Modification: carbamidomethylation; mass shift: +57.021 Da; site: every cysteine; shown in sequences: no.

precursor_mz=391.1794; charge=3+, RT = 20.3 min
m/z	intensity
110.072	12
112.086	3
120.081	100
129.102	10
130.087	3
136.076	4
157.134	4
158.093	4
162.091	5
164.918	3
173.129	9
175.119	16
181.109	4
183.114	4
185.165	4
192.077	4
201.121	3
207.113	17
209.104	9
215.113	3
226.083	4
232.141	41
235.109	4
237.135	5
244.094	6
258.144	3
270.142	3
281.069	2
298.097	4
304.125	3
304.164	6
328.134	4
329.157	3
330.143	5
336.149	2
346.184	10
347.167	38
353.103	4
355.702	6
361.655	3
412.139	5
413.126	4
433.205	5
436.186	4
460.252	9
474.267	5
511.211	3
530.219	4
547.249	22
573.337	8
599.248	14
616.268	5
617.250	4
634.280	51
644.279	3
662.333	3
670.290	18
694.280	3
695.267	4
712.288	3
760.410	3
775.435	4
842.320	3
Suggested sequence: NCHVSNLN[+0.9840]GR
Certainty: 0.99
Mods: deamidation on N8 | Chemical formula: C45H74N18O17S | Precursor mass error: -3.1 ppm | Intensity explained: 27% | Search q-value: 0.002 | Measured neutral mass: 1170.516 Da | Residues the ladder does not order: N1-H3, S5-N6
Assigned peaks: 175.119 is y1; 232.141 is y2; 347.167 is y3; 460.252 is y4; 412.139 is b3; 511.211 is b4; 712.288 is b6; 158.093 is y1-NH3; 215.113 is y2-NH3; 329.157 is y3-H2O; 330.143 is y3-NH3; 694.280 is b6-H2O; 695.267 is b6-NH3; 110.072 is Imm-H; 112.086 is Imm-R-NH3

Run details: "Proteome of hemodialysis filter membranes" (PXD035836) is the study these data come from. This sample is of Homo sapiens origin. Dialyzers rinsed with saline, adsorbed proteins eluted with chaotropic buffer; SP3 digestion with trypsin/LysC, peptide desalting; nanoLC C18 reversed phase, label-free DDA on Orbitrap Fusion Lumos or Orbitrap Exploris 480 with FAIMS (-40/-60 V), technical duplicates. Conditions of this sample: material: hemodialysis membrane eluate; clinical group: end stage renal disease; treatment: hemodialysis; extract: chaotropic buffer elution; time: day 5; method: Orbitrap Exploris 480 with FAIMS. The protein sample was treated with trypsin for digestion. Fragmentation = HCD.